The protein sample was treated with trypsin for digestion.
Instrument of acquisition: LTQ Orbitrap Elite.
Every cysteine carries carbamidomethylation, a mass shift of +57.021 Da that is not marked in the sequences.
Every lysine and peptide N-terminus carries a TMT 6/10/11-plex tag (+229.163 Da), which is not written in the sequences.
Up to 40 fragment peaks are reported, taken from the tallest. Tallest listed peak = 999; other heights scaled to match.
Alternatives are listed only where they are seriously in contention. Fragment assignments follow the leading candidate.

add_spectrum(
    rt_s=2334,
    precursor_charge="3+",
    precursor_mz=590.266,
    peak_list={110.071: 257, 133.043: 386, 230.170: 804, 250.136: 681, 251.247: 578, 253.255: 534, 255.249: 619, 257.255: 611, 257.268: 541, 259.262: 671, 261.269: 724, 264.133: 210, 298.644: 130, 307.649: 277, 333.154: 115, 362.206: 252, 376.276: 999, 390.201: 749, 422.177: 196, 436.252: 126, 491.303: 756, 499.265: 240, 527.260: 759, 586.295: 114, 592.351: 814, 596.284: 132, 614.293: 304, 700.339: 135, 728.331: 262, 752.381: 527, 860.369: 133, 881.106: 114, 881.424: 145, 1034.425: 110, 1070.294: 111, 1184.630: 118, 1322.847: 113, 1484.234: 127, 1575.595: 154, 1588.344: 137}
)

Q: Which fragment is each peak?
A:
ion	m/z
y1 +K	376.276
y2 +D	491.303
y3 +T	592.351
y4 +C	752.381
y5 +E	881.424
b1 +C	390.201
b2 +H	527.260
b2²⁺	264.133
b3 +S	614.293
b3²⁺	307.649
b4 +N	728.331
b3-H2O	596.284
b3-H2O²⁺	298.644
a1	362.206
a2	499.265
a3	586.295
a4	700.339
Imm-H	110.071
Imm-C(cam)	133.043
intact tag	230.170

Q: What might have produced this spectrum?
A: CHSNCECTDK, 99%

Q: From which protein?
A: LRRCT domain-containing protein (MGAL_10B009460, A0A8B6DF16), residues 23 to 32.

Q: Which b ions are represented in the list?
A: b1, b2, b3 and b4.